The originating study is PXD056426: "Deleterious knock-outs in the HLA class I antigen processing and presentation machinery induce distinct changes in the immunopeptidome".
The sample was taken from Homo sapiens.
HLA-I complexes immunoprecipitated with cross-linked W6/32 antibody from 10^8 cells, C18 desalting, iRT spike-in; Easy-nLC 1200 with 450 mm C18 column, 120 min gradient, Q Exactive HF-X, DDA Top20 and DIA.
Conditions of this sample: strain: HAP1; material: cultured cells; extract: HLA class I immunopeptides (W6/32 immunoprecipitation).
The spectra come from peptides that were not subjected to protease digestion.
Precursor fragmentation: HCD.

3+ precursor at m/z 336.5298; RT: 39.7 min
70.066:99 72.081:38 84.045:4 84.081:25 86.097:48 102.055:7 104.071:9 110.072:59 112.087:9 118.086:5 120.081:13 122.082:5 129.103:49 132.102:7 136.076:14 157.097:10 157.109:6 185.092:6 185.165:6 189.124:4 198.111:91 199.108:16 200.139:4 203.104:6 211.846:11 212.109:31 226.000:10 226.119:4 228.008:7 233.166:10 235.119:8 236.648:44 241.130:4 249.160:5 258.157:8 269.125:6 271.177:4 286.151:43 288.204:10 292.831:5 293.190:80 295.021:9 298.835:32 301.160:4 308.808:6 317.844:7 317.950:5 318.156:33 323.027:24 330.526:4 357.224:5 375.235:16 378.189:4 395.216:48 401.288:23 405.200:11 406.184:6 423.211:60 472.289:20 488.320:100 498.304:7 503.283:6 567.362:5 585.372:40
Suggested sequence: REHPSLRL
Reliability: near certain, 99%
Other possibilities: none in contention
PTMs: none | Molecular formula: C43H74N16O12 | Monoisotopic mass: 1006.5672 Da | Precursor error: +0.4 ppm | Backbone bonds with an ion: 6 of 7 | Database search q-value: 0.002 | Precursor neutral mass: 1006.568 Da
Ions assigned: 132.102 = y(1) +L; 288.204 = y(2) +R; 401.288 = y(3) +L; 488.320 = y(4) +S; 585.372 = y(5) +P; 293.190 = y(5)²⁺; 286.151 = b(2) +RE; 423.211 = b(3) +H; 212.109 = b(3)²⁺; 271.177 = y(2)-NH3; 567.362 = y(5)-H2O; 269.125 = b(2)-NH3; 405.200 = b(3)-H2O; 406.184 = b(3)-NH3; 203.104 = b(3)-H2O²⁺; 258.157 = a(2); 395.216 = a(3); 330.526 = precursor-H2O³⁺; 157.097 = int. PS-CO; 185.092 = int. PS; 235.119 = int. HP; 357.224 = int. SLR; 70.066 = immonium P; 84.045 = immonium E-H2O; 86.097 = immonium L/I; 102.055 = immonium E; 110.072 = immonium H; 112.087 = immonium R-NH3